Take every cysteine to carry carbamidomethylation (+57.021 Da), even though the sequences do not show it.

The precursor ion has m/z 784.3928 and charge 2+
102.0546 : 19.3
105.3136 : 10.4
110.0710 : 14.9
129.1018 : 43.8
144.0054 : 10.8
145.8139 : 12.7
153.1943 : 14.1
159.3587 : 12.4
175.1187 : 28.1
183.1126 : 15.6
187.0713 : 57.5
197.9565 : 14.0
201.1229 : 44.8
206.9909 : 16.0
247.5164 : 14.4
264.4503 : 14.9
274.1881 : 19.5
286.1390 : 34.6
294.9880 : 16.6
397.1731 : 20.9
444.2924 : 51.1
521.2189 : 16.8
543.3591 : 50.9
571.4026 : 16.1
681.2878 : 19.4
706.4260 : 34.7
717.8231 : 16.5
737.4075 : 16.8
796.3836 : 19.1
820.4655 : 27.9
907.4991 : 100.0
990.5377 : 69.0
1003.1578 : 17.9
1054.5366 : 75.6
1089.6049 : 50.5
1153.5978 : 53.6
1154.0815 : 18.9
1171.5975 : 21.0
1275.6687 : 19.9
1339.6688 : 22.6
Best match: EVGEVM[Oxidation]SNYVGIVR, probability 0.99
Precursor mass error: -0.1 ppm | Intensity explained: 68% | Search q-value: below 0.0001 | Measured neutral mass: 1566.771 Da | Order not fixed by the main ion series: E1-V2, G11-I12
Labelled peaks: [(175.1187, "y1 +R"), (274.1881, "y2 +V"), (444.2924, "y4 +GI"), (543.3591, "y5 +V"), (706.4260, "y6 +Y"), (820.4655, "y7 +N"), (907.4991, "y8 +S"), (1054.5366, "y9 +M[Oxidation]"), (1153.5978, "y10 +V"), (1339.6688, "y12 +GE"), (286.1390, "b3 +EVG"), (990.5377, "y9-CH4SO"), (1089.6049, "y10-CH4SO"), (1275.6687, "y12-CH4SO"), (397.1731, "b4-H2O"), (102.0546, "a1"), (201.1229, "a2"), (187.0713, "int. GE")]

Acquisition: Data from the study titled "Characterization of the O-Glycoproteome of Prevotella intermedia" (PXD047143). Origin (species): Prevotella intermedia ATCC 25611 = DSM 20706. Recorded for this sample: strain: ATCC 25611. Digestion enzyme: trypsin. Spectra were acquired on Orbitrap Fusion Lumos.